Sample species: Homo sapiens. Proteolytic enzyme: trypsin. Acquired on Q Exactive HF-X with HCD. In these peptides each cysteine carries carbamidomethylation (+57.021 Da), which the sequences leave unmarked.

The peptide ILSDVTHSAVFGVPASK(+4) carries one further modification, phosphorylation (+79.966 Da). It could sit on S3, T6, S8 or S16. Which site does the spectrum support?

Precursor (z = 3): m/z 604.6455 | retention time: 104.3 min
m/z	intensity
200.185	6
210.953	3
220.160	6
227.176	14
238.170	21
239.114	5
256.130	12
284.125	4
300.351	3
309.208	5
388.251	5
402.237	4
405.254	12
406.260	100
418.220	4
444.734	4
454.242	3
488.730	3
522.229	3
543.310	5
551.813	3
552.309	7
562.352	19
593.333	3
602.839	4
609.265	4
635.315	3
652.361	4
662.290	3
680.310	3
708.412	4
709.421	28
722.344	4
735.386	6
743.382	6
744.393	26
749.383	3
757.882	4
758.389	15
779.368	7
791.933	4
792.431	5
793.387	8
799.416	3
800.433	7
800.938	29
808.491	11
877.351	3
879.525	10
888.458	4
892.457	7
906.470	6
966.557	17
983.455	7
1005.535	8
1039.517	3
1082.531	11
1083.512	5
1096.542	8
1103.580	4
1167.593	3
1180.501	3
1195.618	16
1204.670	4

Compatible with y12^2 at 602.839 and y12 at 1204.670: S3. Not compatible: T6. A modification at S3 accounts for y11^2 at 552.309, y12^2 at 602.839 and y10 at 966.557, whereas one at S8 does not. The ions y2 at 238.170, y4 at 406.260 and y7 at 709.421 fit S3 and not S16. The modification is assigned to S3: ILS(ph)DVTHSAVFGVPASK(+4).

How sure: 0.99
Matched peaks: 238.170 is y2; 309.208 is y3; 406.260 is y4; 562.352 is y6; 709.421 is y7; 808.491 is y8; 879.525 is y9; 966.557 is y10; 552.309 is y11^2; 1204.670 is y12; 602.839 is y12^2; 793.387 is y15^2; 227.176 is b2; 220.160 is y2-H2O; 388.251 is y4-H2O; 543.310 is y11-H2O^2; 744.393 is y15-H3PO4^2; 800.938 is y16-H3PO4^2; 418.220 is b8-H3PO4^2; 906.470 is b9-H3PO4; 1005.535 is b10-H3PO4; 239.114 is TH internal; 256.130 is PAS internal